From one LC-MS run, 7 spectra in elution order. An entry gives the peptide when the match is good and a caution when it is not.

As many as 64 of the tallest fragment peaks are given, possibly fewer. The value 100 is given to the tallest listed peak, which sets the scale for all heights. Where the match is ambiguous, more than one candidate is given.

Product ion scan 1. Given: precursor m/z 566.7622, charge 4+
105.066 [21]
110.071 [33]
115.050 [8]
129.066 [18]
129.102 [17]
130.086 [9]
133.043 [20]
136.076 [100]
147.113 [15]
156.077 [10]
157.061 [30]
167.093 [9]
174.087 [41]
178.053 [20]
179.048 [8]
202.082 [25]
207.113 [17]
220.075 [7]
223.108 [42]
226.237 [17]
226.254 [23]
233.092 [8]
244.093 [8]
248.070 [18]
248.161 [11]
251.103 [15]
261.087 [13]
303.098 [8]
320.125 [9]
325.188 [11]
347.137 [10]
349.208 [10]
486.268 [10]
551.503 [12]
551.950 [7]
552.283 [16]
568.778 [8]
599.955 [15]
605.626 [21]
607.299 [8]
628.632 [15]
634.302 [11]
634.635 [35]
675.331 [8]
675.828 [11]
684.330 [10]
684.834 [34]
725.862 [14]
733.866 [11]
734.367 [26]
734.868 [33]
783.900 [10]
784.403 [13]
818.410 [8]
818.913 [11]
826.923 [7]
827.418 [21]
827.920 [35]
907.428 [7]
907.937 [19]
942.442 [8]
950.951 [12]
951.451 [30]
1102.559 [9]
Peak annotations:
immonium H 110.071
y1-H2O+ 129.102
y1-NH3+ 130.086
immonium C(cam) 133.043
immonium Y 136.076
y1+ 147.113
a2+ 174.087
b2+ 202.082
y2+ 248.161
b3-H2O+ 347.137
y3+ 349.208
y4+ 486.268
y11-H2O++ 675.331
y11-H2O++ M+1 675.828
y11++ 684.330
y12++ 733.866
y14-NH3++ 818.410
y14-NH3++ M+1 818.913
y14++ 826.923
Candidates:
#1 NSYSC(+57.02)SVVHEGLH(+57.02)NHHTTK: outside chance
#2 NSYSC(+57.02)SVVHEGLHNH(+57.02)HTTK: outside chance
#3 NSYSC(+57.02)SVVHE(+57.02)GLHNHHTTK: outside chance
#4 NSYSC(+57.02)SVVH(+57.02)EGLHNHHTTK: outside chance

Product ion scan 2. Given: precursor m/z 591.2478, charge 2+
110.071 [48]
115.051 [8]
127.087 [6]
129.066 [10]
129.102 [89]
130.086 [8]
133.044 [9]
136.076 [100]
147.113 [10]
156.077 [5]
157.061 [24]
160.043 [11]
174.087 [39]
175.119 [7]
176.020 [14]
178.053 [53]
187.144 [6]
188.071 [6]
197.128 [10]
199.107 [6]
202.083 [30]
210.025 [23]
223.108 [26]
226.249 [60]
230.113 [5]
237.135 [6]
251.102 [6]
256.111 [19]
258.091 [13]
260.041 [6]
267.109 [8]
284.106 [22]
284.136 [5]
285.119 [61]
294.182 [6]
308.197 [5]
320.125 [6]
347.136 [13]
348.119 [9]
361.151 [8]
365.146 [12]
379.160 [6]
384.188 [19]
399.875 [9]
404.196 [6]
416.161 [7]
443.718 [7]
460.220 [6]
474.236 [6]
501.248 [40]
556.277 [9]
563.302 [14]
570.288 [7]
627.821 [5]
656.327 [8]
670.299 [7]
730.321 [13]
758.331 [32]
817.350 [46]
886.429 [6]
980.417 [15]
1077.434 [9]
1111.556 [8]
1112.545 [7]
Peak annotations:
immonium H 110.071
immonium C(cam) 133.044
immonium Y 136.076
a2+ 174.087
b2+ 202.083
y2-H2O+ 267.109
y2+ 285.119
b3-H2O+ 347.136
b3-NH3+ 348.119
b3+ 365.146
y3+ 384.188
y5+ 570.288
y6+ 730.321
y7+ 817.350
y8+ 980.417
Candidates:
#1 NSYSC(+57.02)SVVHE: secure
Modifications: carbamidomethylation on C5 | Matched intensity: 39% | Stretches of unproven order: N1-S2, S6-V7, H9-E10

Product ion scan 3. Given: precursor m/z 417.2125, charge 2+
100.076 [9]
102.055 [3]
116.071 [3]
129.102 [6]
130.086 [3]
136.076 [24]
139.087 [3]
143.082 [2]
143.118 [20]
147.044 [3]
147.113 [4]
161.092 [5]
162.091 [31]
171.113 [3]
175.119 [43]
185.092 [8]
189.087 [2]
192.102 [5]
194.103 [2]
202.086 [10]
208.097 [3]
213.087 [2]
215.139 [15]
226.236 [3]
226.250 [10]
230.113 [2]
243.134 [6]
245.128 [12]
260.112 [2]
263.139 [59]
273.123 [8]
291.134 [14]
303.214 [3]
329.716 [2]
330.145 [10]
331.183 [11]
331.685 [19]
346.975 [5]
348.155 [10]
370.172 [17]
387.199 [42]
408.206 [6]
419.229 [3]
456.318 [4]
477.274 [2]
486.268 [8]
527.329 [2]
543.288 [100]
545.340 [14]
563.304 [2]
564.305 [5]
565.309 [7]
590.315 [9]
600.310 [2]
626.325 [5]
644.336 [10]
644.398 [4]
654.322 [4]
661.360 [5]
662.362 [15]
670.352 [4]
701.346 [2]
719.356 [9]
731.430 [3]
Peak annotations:
immonium Y 136.076
a1+ 162.091
y1+ 175.119
int. PD-CO 185.092
int. PD 213.087
a2+ 263.139
b2-H2O+ 273.123
b2+ 291.134
b3-H2O+ 330.145
b3+ 348.155
y3-NH3+ 370.172
y3+ 387.199
prec-H2O++ 408.206
y4+ 486.268
y5+ 543.288
y6-H2O+ 626.325
y6+ 644.336
Candidates:
#1 (+26.02)-YTGVPDR: probable
Modifications: an acetaldehyde adduct on the N-terminus | Matched intensity: 60% | Stretches of unproven order: P5-D6

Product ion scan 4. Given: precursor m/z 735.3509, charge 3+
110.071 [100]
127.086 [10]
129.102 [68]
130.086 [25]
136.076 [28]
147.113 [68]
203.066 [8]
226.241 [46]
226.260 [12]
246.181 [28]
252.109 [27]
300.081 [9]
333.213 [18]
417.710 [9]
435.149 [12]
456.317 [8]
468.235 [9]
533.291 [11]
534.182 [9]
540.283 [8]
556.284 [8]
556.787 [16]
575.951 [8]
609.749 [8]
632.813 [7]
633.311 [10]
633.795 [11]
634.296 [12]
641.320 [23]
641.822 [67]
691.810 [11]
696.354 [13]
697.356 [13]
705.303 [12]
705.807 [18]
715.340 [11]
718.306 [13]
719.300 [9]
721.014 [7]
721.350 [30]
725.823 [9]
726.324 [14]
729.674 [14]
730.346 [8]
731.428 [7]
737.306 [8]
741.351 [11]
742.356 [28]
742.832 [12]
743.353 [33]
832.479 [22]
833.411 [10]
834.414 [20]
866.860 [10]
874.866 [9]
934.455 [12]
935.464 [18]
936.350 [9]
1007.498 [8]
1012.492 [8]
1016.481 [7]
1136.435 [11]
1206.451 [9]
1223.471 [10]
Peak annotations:
immonium H 110.071
y1-H2O+ 129.102
y1-NH3+ 130.086
immonium Y 136.076
y1+ 147.113
y2+ 246.181
b2+ 252.109
y4+ 456.317
prec-NH3+++ 729.674
y7+ 731.428
b12++ 737.306
y8+ 832.479
b15++ 874.866
Candidates:
#1 HNSYTC(+57.02)EATHK(+43.01)TSTSPIVK: outside chance
#2 (+43.01)-HNSYTC(+57.02)EATHKTSTSPIVK: outside chance

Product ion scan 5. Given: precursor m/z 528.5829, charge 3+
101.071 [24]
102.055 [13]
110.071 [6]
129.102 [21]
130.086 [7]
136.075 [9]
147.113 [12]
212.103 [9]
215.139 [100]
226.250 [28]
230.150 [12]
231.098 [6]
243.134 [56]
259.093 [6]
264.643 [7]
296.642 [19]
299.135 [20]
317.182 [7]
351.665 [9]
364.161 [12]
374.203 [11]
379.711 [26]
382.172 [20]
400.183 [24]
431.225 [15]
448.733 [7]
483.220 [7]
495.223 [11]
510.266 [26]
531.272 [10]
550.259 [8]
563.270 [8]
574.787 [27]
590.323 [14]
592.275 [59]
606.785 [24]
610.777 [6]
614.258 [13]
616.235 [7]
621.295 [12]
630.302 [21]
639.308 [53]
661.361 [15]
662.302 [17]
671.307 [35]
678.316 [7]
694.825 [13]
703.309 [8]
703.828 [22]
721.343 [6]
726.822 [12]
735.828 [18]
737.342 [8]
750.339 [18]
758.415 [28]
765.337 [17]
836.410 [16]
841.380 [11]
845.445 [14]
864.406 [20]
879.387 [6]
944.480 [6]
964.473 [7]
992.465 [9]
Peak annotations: no ion series assigned
Candidates: no peptide assigned

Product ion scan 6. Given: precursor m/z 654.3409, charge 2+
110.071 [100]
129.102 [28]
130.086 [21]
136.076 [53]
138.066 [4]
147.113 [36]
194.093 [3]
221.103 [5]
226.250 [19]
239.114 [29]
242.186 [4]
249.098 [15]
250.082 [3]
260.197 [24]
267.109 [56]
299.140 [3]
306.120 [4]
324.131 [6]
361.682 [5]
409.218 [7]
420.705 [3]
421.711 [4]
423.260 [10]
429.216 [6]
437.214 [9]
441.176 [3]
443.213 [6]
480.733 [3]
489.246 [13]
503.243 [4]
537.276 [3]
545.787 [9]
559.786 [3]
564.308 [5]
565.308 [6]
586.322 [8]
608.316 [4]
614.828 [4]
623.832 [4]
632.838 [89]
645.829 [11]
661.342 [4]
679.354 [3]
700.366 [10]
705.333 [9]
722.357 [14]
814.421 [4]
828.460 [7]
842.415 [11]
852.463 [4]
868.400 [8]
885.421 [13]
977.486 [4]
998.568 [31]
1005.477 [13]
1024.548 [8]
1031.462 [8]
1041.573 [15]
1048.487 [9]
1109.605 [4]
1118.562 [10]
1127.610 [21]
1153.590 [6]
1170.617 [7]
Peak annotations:
immonium H 110.071
y1-H2O+ 129.102
y1-NH3+ 130.086
immonium Y 136.076
y1+ 147.113
a2+ 239.114
y2-H2O+ 242.186
b2-H2O+ 249.098
y2+ 260.197
b2+ 267.109
b3-H2O+ 306.120
b3+ 324.131
b6++ 361.682
a4+ 409.218
y3+ 423.260
b4+ 437.214
int. NYY 441.176
b7++ 443.213
y4+ 586.322
b5+ 608.316
prec-NH3++ 645.829
y5+ 700.366
b6-NH3+ 705.333
b6+ 722.357
b7-NH3+ 868.400
b7+ 885.421
y8-NH3+ 1024.548
b8-NH3+ 1031.462
y8+ 1041.573
b8+ 1048.487
y9-NH3+ 1153.590
y9+ 1170.617
Candidates:
#1 HEGLK(+43.01)NYYLK: probable
Modifications: carbamylation on K5 | Matched intensity: 64% | Stretches of unproven order: none

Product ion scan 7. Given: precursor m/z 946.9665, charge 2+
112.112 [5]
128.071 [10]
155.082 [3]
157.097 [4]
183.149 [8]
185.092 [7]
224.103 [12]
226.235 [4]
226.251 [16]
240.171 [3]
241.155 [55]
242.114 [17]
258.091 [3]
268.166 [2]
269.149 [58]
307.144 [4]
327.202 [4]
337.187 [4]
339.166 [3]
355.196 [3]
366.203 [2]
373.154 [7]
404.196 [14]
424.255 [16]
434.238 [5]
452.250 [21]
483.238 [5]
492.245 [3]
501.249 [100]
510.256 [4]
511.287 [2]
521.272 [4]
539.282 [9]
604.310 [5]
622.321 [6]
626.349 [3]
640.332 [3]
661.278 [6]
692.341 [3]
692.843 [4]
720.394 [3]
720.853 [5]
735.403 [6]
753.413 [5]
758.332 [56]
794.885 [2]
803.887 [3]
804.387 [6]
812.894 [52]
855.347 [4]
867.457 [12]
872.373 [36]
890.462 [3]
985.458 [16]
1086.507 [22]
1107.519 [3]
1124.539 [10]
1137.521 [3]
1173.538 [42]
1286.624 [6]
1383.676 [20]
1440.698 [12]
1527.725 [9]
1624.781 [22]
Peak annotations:
a1+ 112.112
int. GP 155.082
int. PS-CO 157.097
int. PS 185.092
int. PSG-H2O 224.103
a2+ 241.155
int. PSG 242.114
int. PC(+57.02) 258.091
int. GPI 268.166
b2+ 269.149
y2+ 307.144
int. PSGP 339.166
int. SGPI 355.196
b3+ 366.203
y3+ 404.196
int. PSGPI 452.250
y4-H2O+ 483.238
b5-H2O+ 492.245
y4+ 501.249
b5+ 510.256
int. PSGPIS 539.282
int. PISTIN 626.349
y5+ 661.278
y12++ 692.341
y12++ M+1 692.843
b7+ 720.394
y13++ 720.853
y6+ 758.332
y15-H2O++ 803.887
y15-NH3++ 804.387
y15++ 812.894
y7-NH3+ 855.347
y7+ 872.373
b9-H2O+ 890.462
y8+ 985.458
y9+ 1086.507
y10+ 1173.538
y11+ 1286.624
y12+ 1383.676
y13+ 1440.698
y14+ 1527.725
y15+ 1624.781
Candidates:
#1 (+26.02)-LEPSGPISTINPC(+57.02)PPC(+57.02)K: favoured

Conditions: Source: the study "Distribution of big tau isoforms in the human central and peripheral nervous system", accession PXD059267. The sample analysed here came from Homo sapiens. Tissue homogenates; tau immunoprecipitated with antibody cocktail, reduced/alkylated, on-bead trypsin digestion, HLB desalting; nanoLC C18 (HSS T3) 55 min gradient on Orbitrap Exploris 480, positive mode DDA with HCD. The peptides result from digestion with trypsin. Measured on Orbitrap Exploris 480 (HCD).